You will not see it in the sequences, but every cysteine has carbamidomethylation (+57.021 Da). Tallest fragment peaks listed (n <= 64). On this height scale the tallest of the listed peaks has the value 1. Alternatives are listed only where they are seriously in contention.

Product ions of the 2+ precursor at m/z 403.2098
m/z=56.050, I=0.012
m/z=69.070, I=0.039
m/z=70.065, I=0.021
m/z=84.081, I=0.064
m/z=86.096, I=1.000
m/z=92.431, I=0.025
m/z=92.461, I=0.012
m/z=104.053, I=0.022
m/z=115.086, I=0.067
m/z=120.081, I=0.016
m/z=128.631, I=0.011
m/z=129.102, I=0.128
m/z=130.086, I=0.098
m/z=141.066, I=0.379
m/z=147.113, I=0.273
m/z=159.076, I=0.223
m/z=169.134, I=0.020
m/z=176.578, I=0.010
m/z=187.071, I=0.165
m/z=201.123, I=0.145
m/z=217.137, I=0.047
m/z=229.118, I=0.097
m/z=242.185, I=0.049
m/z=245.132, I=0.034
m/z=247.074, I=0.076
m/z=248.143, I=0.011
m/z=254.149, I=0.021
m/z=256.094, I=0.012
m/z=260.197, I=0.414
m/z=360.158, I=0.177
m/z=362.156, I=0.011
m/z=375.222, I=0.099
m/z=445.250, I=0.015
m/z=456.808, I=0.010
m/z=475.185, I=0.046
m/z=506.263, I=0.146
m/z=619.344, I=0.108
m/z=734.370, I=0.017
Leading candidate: ADIMDIK
Assignment confidence: 99%
Error: -0.1 ppm
Share of listed intensity explained: 83%
Cleavages seen: 6 of 6
Protein match: Large ribosomal subunit protein uL23 (rplW, P66119)
Protein positions: 2-8
Residues the ladder does not order: none
Peak assignments:
84.081 → imm K-NH3
86.096 → imm L/I
104.053 → imm M
129.102 → y1-H2O
130.086 → y1-NH3
147.113 → y1
159.076 → a2
187.071 → b2
201.123 → internal DI-CO
217.137 → internal IM-CO
229.118 → internal DI
242.185 → y2-H2O
245.132 → internal IM
247.074 → internal MD
260.197 → y2
360.158 → internal DIM
375.222 → y3
475.185 → internal DIMD
506.263 → y4
619.344 → y5
734.370 → y6

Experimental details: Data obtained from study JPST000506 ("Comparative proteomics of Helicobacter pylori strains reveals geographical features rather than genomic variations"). Sample details: organism: Helicobacter pylori. The enzyme used for digestion was trypsin.